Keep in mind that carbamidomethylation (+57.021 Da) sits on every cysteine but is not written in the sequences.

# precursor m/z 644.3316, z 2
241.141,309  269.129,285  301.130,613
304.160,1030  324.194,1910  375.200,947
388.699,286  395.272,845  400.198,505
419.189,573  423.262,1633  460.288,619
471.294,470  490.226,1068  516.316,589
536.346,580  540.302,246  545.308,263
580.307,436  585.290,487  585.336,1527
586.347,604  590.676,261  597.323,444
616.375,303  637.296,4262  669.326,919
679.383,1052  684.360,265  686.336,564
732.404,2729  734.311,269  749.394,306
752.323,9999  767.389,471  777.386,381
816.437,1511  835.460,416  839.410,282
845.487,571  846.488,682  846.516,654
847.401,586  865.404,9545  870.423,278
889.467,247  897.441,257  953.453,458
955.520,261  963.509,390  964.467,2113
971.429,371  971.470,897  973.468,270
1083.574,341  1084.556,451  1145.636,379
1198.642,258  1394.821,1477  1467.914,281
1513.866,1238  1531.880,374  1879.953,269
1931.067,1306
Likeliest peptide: [Gln->pyro-Glu]-QVIVLDFADER
Probability correct: 0.99
Alternatives: none found
Molecular formula: C58H90N14O19; Error: -1.6 ppm; Explained intensity: 53%; Bond coverage: 7 of 10; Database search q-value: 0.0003; Stretches of unproven order: Q1-I3, E10-R11
Annotation:
| m/z | ion |
|---|---|
| 304.160 | y2 |
| 324.194 | b3 |
| 419.189 | y3 |
| 423.262 | b4 |
| 490.226 | y4 |
| 536.346 | b5 |
| 580.307 | y10-NH3 2+ |
| 637.296 | y5 |
| 734.311 | y6-H2O |
| 752.323 | y6 |
| 847.401 | y7-H2O |
| 865.404 | y7 |
| 964.467 | y8 |

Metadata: Origin (species): Adineta vaga. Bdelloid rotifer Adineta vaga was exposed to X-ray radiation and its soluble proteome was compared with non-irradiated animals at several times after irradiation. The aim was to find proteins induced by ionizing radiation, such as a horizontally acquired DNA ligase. Recorded for this sample: material: whole animal soluble protein extract. enzyme=trypsin. What were the spectra measured on? timsTOF Pro.